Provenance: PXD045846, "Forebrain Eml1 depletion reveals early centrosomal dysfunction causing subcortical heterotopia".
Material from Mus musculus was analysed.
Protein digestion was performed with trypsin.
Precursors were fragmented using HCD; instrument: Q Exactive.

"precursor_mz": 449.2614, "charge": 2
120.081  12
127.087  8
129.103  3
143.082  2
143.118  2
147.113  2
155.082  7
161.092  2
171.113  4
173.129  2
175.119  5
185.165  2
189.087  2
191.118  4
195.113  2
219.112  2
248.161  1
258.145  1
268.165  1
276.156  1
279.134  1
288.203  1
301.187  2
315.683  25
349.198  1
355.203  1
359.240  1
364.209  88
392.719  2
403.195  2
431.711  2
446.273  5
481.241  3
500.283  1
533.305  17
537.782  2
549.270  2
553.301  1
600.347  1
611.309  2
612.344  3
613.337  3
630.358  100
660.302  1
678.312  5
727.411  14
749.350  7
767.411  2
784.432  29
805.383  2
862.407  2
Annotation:
y1 +R: 175.119
y2 +I: 288.203
y3 +A: 359.240
y4 +S: 446.273
y5 +S: 533.305
y6 +P: 630.358
y6^2: 315.683
y7 +P: 727.411
y7^2: 364.209
y8 +G: 784.432
y8^2: 392.719
b2 +IG: 171.113
b3 +P: 268.165
y6-H2O: 612.344
y6-NH3: 613.337
y7-H2O^2: 355.203
y8-NH3: 767.411
a2: 143.118
int GP-CO: 127.087
int GP: 155.082
int PP: 195.113
int PPSSAI: 553.301
Top candidate: IGPPSSAIR
Probability correct: 99%
Monoisotopic mass: 896.5080 Da; Precursor error: +0.3 ppm; Share of listed intensity explained: 82%; Protein match: Methylcrotonoyl-CoA carboxylase subunit alpha, mitochondrial (Mccc1, Q99MR8); Position in protein: 146-154; Neutral mass: 896.508 Da; Cleavage: one end was not made by the enzyme; Order not fixed by the main ion series: none